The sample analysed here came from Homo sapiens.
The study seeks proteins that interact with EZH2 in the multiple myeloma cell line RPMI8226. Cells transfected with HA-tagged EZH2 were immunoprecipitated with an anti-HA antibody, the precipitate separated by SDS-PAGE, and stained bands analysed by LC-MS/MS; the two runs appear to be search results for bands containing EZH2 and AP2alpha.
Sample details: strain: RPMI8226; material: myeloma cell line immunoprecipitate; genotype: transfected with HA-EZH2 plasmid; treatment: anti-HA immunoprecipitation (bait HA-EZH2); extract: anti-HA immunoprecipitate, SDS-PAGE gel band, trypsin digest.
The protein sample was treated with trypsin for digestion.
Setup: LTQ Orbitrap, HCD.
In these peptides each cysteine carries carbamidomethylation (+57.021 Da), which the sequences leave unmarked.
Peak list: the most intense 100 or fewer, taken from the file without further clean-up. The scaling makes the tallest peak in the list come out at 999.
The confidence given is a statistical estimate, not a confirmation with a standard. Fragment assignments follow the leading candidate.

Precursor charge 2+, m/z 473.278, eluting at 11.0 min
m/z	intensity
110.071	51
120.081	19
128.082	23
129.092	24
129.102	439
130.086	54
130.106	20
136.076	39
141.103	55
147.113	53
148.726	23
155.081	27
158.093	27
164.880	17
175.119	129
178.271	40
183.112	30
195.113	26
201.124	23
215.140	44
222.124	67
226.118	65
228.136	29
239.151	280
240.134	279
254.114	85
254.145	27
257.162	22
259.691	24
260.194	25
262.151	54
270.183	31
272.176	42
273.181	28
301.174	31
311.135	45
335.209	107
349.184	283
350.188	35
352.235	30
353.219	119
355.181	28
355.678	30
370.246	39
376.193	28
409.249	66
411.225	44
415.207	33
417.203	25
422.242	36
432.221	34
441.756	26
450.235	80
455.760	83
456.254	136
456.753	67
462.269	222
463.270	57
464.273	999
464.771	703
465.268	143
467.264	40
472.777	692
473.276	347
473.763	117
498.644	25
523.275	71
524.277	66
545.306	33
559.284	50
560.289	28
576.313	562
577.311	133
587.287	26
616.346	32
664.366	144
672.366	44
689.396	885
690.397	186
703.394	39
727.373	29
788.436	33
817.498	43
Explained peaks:
  175.119 y1 +R
  262.151 y2 +S
  349.184 y3 +S
  462.269 y4 +L
  576.313 y5 +N
  689.396 y6 +L
  817.498 y7 +K
  409.249 y7^2+
  257.162 b2 +QK
  370.246 b3 +L
  158.093 y1-NH3
  559.284 y5-NH3
  672.366 y6-NH3
  239.151 b2-H2O
  240.134 b2-NH3
  352.235 b3-H2O
  353.219 b3-NH3
  467.264 b4-NH3
  464.273 precursor-H2O^2+
  473.276 precursor^2+
  183.112 int(LS-H2O)
  201.124 int(LS)
  228.136 int(LN)
  350.188 y3 isotope
  463.270 y4 isotope
  464.771 precursor-H2O^2+ isotope
  465.268 precursor-H2O^2+ 2nd isotope
  560.289 y5-NH3 isotope
  577.311 y5 isotope
  690.397 y6 isotope
Sequence: QKLNLSSR, probability 99%
Modified residues: none; Theoretical neutral mass: 944.5403 Da; Bonds covered: 7 of 7; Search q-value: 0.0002; Neutral mass: 944.541 Da